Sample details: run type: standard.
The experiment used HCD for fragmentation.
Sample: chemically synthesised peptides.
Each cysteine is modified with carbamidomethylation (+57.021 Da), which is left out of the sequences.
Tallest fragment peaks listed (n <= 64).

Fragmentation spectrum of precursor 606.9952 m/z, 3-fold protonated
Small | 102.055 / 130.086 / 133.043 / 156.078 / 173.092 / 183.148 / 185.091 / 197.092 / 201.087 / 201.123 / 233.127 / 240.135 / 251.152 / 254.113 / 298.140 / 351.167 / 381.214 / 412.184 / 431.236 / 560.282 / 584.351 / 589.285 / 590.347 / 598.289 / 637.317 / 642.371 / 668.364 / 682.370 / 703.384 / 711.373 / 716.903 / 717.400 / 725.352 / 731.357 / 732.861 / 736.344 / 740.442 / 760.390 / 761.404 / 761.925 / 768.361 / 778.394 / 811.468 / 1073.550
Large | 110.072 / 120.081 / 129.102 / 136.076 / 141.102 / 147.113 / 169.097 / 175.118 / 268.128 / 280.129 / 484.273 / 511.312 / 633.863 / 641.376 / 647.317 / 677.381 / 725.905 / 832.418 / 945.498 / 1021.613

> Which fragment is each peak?
175.118: y1 +R | 584.351: y5 | 641.376: y6 +G | 740.442: y7 +V | 1021.613: y10 +PIA | 511.312: y10++ | 590.347: y12++ +GT | 633.863: y13++ +S | 677.381: y14++ +S | 725.905: y15++ +P | 201.087: b2 +EA | 298.140: b3 +P | 716.903: y15-H2O++ | 280.129: b3-H2O | 351.167: b4-H2O | 102.055: a1 | 173.092: a2 | 240.135: internal APA | 717.400: y15-H2O++ isotope

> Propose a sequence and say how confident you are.
* EAPAPSSGTPIAVGPKSPR: high, 99%

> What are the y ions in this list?
y1, y5, y6, y7, y10, y12, y13, y14 and y15.

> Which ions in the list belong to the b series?
b2 and b3.

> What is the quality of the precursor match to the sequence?
We calculate m/z 606.9951, so the error is +0.1 ppm.

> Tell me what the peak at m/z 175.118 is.
The peak at m/z 175.118 is y1: the last residue (R), charge 1+.